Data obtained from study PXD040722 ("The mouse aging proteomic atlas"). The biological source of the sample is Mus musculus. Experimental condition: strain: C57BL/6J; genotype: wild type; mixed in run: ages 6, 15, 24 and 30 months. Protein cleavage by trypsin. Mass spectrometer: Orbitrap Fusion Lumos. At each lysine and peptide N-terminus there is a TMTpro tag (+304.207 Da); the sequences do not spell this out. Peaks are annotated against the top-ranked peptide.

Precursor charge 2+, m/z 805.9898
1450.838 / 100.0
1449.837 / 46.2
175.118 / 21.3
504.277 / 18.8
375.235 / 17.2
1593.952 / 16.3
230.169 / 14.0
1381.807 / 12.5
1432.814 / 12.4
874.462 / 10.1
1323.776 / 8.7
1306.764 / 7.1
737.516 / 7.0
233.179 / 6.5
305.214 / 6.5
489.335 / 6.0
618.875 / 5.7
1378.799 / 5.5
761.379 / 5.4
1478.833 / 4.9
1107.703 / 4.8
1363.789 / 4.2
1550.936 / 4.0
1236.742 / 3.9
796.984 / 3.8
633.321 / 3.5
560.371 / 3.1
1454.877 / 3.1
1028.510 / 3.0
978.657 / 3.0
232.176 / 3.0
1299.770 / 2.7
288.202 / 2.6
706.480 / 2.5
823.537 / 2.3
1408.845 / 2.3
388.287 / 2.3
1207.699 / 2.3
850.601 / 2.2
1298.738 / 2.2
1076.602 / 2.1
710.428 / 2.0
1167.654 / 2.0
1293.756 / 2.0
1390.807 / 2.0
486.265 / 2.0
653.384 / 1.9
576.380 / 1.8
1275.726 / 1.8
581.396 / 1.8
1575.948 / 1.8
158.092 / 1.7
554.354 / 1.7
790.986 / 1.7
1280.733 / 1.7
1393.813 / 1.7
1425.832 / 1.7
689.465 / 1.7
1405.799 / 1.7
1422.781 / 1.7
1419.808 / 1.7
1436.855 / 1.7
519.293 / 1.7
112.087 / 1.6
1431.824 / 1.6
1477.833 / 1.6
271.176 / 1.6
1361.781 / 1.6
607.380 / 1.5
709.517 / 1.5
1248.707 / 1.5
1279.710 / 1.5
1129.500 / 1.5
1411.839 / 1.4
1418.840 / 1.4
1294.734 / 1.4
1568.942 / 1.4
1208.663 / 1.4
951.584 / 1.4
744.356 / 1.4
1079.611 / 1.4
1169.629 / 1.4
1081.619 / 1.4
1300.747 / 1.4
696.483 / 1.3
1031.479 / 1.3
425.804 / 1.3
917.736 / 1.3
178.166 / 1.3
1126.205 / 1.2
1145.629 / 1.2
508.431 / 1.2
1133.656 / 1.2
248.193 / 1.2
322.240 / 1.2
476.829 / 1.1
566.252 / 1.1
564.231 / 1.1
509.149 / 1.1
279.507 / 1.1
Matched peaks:
* 112.087 = imm R-17
* 158.092 = y1-17
* 175.118 = y1
* 271.176 = y2-17
* 288.202 = y2
* 305.214 = tag ion
* 375.235 = y3
* 486.265 = y4-18
* 504.277 = y4
* 554.354 = b4^2
* 618.875 = b5^2
* 633.321 = y5
* 653.384 = b6-18^2
* 709.517 = a1
* 737.516 = b1
* 744.356 = y6-17
* 761.379 = y6
* 796.984 = prec-18^2
* 850.601 = b2
* 874.462 = y7
* 978.657 = b3
* 1107.703 = b4
* 1236.742 = b5
* 1323.776 = b6
* 1418.840 = b7-18
* 1436.855 = b7
Interpretation: KIQEESLR
ID confidence: 99%
Precursor error: +0.1 ppm | Share of listed intensity explained: 29% | Cleavages seen: 7 of 7 | Organism: Mus musculus | Observed mass: 1609.965 Da | Order not shown by the fragments: none